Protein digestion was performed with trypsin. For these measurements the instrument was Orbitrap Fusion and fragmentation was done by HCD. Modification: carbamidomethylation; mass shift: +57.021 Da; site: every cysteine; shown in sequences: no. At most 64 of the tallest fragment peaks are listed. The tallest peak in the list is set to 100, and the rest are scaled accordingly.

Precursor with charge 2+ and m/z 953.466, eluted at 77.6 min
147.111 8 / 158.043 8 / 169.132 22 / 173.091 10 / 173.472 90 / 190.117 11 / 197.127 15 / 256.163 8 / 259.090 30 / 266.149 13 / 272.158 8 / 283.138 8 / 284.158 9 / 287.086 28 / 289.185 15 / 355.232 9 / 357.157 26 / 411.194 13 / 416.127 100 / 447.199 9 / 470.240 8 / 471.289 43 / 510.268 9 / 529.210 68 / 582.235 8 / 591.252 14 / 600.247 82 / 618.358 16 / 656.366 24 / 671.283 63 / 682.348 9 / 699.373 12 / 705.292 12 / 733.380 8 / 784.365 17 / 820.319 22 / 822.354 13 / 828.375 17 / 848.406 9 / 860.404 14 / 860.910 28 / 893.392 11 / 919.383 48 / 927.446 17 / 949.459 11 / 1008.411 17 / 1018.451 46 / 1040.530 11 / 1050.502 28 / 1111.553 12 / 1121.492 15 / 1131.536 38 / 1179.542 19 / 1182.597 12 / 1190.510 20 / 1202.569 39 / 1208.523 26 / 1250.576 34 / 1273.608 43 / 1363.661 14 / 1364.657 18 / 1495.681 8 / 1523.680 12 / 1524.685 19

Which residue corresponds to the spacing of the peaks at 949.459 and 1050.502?
The gap equals 101.043 and corresponds to threonine (T), which has a residue mass of 101.048.

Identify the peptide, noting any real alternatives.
{"VSPVCLAETTDDFPGGLK": "confident"}

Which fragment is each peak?
471.29  y5
1250.58  y12
860.91  y16 2+ 13C
1050.50  y10
1179.54  y11
1524.69  y14 13C
1364.66  y13 13C
618.36  y6
1363.66  y13
860.40  y16 2+
266.15  b3-H2O
1523.68  y14
949.46  y9
848.41  y8
284.16  b3
733.38  y7
256.16  a3
147.11  y1

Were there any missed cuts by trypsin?
It has none.

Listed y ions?
y1, y5, y6, y7, y8, y9, y10, y11, y12, y13, y14 and y16.

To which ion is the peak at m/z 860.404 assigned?
m/z 860.404, ion y16 2+, the last 16 residues (PVCLAETTDDFPGGLK), charge 2+.

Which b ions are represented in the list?
b3.